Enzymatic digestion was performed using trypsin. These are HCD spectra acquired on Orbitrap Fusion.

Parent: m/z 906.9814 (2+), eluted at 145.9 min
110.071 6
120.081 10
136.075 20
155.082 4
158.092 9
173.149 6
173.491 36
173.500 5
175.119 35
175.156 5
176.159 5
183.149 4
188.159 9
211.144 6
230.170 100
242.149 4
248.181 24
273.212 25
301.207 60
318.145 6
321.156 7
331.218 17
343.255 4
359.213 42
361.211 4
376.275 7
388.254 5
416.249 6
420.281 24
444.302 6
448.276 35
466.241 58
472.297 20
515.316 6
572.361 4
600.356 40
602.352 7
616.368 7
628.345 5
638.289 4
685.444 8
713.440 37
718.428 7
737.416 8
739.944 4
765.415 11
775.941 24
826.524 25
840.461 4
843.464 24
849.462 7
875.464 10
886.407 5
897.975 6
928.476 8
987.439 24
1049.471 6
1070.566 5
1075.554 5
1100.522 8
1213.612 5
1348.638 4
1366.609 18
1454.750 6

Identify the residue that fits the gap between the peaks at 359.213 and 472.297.
Here the gap is 113.084, a match for leucine or isoleucine (L/I) with its residue mass of 113.084.

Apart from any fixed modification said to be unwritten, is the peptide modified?
Yes, the following: a TMT 6/10/11-plex tag on the N-terminus.

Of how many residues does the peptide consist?
The peptide has 13 residues.

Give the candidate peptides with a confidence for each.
{"[TMT6plex]-EIQIIPLQRDDED": "confident"}

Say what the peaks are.
230.17: cleaved tag | 359.21: b1 | 600.36: b3 | 713.44: b4 | 826.52: b5 | 775.94: b11^2 | 987.44: y8 | 472.30: b2 | 331.22: a1 | 1100.52: y9 | 685.44: a4 | 718.43: b10^2 | 1454.75: y12 | 897.98: parent-H2O^2 | 444.30: a2 | 1213.61: y10 | 572.36: a3 | 840.46: b12^2
Looks chimeric with: [TMT6plex]-AFPGYYFTGDGAYR/2 at m/z 907.44, with 175.12: y1 | 448.28: b2 | 466.24: y4 | 602.35: b4 | 638.29: y6 | 765.42: b5 | 886.41: y8 | 928.48: b6 | 1049.47: y9 | 1348.64: b10 | 1366.61: y12